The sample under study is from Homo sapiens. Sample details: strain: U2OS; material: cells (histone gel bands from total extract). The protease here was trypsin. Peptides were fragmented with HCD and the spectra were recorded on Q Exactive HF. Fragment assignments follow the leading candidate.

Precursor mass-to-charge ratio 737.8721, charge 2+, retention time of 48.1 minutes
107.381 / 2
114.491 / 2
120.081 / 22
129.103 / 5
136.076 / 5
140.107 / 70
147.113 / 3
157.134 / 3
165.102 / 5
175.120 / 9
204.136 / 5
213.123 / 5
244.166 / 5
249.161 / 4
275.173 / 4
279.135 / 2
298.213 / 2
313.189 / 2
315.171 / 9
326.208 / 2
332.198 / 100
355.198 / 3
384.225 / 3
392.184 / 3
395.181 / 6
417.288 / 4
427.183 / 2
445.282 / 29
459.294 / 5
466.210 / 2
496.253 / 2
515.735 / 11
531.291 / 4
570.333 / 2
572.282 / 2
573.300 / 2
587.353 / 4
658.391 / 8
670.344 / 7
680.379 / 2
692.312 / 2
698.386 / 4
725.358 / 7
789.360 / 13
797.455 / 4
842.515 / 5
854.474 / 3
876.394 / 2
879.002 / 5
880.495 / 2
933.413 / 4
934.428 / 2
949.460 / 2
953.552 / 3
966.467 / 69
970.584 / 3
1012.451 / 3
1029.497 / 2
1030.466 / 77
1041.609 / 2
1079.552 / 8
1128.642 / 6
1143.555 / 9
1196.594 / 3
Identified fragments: y1 +R 175.120, y4 +SM[Oxidation]G 466.210, y6 +PE 692.312, y7 +P 789.360, y7++ 395.181, y8 +S 876.394, y9 +G 933.413, y10 +P 1030.466, y10++ 515.735, y11 +I 1143.555, y11++ 572.282, b2 +FK[Propionyl] 332.198, b3 +I 445.282, b8 880.495, y7-CH4SO 725.358, y10-CH4SO 966.467, y10-H2O 1012.451, b2-NH3 315.171, b10-NH3 1079.552, a3 417.288, int. K[Propionyl]I 298.213, int. IPGS 355.198, imm(F) 120.081
Leading candidate: FK[Propionyl]IPGSPPESM[Oxidation]GR - 0.90
Precursor mass error: +0.7 ppm | Explained intensity: 65% | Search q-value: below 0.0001 | Source protein: Rab GDP dissociation inhibitor beta (GDI2, P50395) | Species: Homo sapiens | Residues the ladder does not order: F1-K2, S10-G12